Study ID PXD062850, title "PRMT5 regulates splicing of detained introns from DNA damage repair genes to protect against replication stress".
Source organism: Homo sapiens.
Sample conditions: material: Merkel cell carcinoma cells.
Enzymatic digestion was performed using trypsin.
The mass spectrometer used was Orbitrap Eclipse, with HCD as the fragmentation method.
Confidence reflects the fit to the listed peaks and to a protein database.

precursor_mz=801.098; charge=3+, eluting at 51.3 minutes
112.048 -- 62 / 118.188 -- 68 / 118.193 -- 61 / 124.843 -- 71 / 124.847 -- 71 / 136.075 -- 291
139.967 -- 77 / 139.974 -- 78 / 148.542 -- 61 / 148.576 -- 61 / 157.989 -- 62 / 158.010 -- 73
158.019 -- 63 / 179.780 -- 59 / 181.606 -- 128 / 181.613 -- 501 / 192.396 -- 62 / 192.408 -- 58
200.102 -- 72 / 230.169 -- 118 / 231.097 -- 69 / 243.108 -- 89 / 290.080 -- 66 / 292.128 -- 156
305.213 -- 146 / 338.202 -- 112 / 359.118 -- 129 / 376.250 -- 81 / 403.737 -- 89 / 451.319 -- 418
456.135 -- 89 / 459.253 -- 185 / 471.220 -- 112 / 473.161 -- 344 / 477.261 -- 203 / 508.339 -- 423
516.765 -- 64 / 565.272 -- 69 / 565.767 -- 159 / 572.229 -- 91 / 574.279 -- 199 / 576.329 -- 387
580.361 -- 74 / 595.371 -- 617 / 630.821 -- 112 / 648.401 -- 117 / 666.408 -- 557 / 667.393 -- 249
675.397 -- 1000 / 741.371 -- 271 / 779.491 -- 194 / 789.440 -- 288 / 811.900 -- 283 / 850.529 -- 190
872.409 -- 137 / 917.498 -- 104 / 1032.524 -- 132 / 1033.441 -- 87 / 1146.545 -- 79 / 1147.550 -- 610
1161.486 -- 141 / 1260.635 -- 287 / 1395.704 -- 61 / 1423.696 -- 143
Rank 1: (tmtpro)-GDVVNQDDLYQALASGK(tmtpro) (99%)
Modifications: a TMTpro tag on the N-terminus and a TMTpro tag on K17 | Chemical formula: C92[13C]14H171N23[15N]4O35 | Backbone bonds with an ion: 15 of 16 | Taxon: Homo sapiens | Measured neutral mass: 2400.272 Da | Order taken from the database: G1-D2
Fragment annotation: 136.075: immonium Y; 200.102: int. QA; 243.108: int. NQ; 292.128: int. YQ; 305.213: cleaved tag; 359.118: int. QDD; 451.319: y(1); 459.253: b(2)-H2O; 473.161: int. NQDD; 477.261: b(2); 508.339: y(2); 576.329: b(3); 595.371: y(3); 648.401: y(4)-H2O; 666.408: y(4); 675.397: b(4); 779.491: y(5); 789.440: b(5); 850.529: y(6); 917.498: b(6); 1032.524: b(7); 1147.550: b(8); 1260.635: b(9); 1395.704: a(10); 1423.696: b(10)